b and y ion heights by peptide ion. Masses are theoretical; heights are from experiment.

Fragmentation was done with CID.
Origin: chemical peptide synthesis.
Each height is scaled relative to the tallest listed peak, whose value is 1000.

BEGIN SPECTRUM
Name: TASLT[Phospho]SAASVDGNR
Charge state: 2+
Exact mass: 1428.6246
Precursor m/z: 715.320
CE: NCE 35
         m/z         Int.          Ion
     260.124           60           b3
     289.162           50           y2
     346.183          340           y3
     359.678           30         y7++
     373.208           40           b4
     395.196           10         y8++
     438.712          130         y9++
     461.210          700           y4
     529.219           20        y10++
     554.222           30           b5
     560.279          360           y5
     629.277          410        y12++
     641.254           80           b6
     647.311         1000           y6
     664.796           60        y13++
     718.348           30           y7
     783.328          120           b8
     789.385          410           y8
     870.360           70           b9
     876.417          280           y9
     969.429           60          b10
    1057.431          140          y10
    1084.456          140          b11
    1141.477           40          b12
    1170.515           10          y11
    1255.520           40          b13
    1257.547           40          y12
END SPECTRUM

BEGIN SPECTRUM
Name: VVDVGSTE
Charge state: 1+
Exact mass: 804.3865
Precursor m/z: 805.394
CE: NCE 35
         m/z         Int.          Ion
     249.108           24           y2
     314.171          337           b3
     336.140           48           y3
     393.162          120           y4
     413.239          434           b4
     470.261          590           b5
     492.230          699           y5
     557.293          675           b6
     607.257          904           y6
     658.341         1000           b7
     706.325           60           y7
END SPECTRUM

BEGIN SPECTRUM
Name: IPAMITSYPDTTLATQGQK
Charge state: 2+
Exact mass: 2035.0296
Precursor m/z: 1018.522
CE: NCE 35
         m/z         Int.          Ion
     413.222           70           b4
     526.306           50           b5
     627.353           30           b6
     714.385           20           b7
     877.449          160           b8
    1062.543           20          y10
    1159.595         1000          y11
    1322.659          240          y12
    1404.708           10          b13
    1409.691          210          y13
    1475.745           20          b14
    1510.738          300          y14
    1623.822           70          y15
    1704.851           10          b16
    1754.863           10          y16
    1825.900           20          y17
END SPECTRUM

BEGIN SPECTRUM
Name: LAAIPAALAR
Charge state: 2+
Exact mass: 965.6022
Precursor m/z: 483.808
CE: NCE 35
         m/z         Int.          Ion
     185.128           60           b2
     256.166          160           b3
     299.687           30         y6++
     356.229           10         y7++
     359.240           10           y3
     369.250          350           b4
     466.302           70           b5
     598.367         1000           y6
     711.451           40           y7
     721.461           10           b8
     782.488          150           y8
END SPECTRUM

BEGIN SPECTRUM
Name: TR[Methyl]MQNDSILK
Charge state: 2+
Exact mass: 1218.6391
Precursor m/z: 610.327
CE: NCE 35
         m/z         Int.          Ion
     260.197          230           y2
     272.172           10           b2
     373.281           40           y3
     380.674           10         b6++
     424.190           80         b7++
     460.313          710           y4
     480.732           40         b8++
     531.271           40           b4
     537.274           20         b9++
     559.803           20         y9++
     575.340           30           y5
     645.314           40           b5
     689.383           20           y6
     760.341          950           b6
     817.441           20           y7
     847.373          310           b7
     948.482          130           y8
     960.457         1000           b8
    1073.541          750           b9
END SPECTRUM

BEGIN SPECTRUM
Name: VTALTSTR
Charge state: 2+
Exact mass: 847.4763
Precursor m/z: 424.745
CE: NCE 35
         m/z         Int.          Ion
     175.119           20           y1
     201.123          370           b2
     272.160           60           b3
     276.167           40           y2
     324.687           30         y6++
     363.199          190           y3
     375.211           40         y7++
     385.245          270           b4
     464.246          510           y4
     486.292           80           b5
     573.324           20           b6
     577.330          260           y5
     648.367         1000           y6
     749.415           80           y7
END SPECTRUM

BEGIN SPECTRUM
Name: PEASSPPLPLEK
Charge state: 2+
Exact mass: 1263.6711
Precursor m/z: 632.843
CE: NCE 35
         m/z         Int.          Ion
     227.103          160           b2
     276.155           20           y2
     298.140          170           b3
     385.172           70           b4
     389.239           60           y3
     397.245           30         y7++
     440.761           20         y8++
     472.204          150           b5
     484.277           30         y9++
     486.292          350           y4
     519.795           50        y10++
     569.257           60           b6
     584.316           30        y11++
     599.376           40           y5
     666.309           20           b7
     696.429           90           y6
     779.393          200           b8
     793.482         1000           y7
     876.446           10           b9
     880.514          220           y8
     967.546          200           y9
     989.530           20          b10
    1038.583          390          y10
    1118.573           60          b11
    1167.626           30          y11
END SPECTRUM

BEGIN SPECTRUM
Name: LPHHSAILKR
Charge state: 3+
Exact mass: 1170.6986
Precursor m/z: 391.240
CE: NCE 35
         m/z         Int.          Ion
     211.144          154           b2
     265.195           77         y4++
     303.214           77           y2
     344.229          154         y6++
     348.203          231           b3
     378.711          154         b7++
     412.759          615         y7++
     416.298          308           y3
     481.288         1000         y8++
     529.382         1000           y4
     687.451           77           y6
END SPECTRUM

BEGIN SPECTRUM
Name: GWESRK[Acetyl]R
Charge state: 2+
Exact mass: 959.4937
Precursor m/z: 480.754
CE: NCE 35
         m/z         Int.          Ion
     175.119          200           y1
     244.108          560           b2
     294.682         1000         y4++
     345.224          230           y2
     359.204           90         y5++
     373.151          110           b3
     393.698           10         b6++
     452.243          210         y6++
     460.183          170           b4
     501.326           40           y3
     588.358           90           y4
     616.284          110           b5
     717.400           60           y5
     786.389          190           b6
END SPECTRUM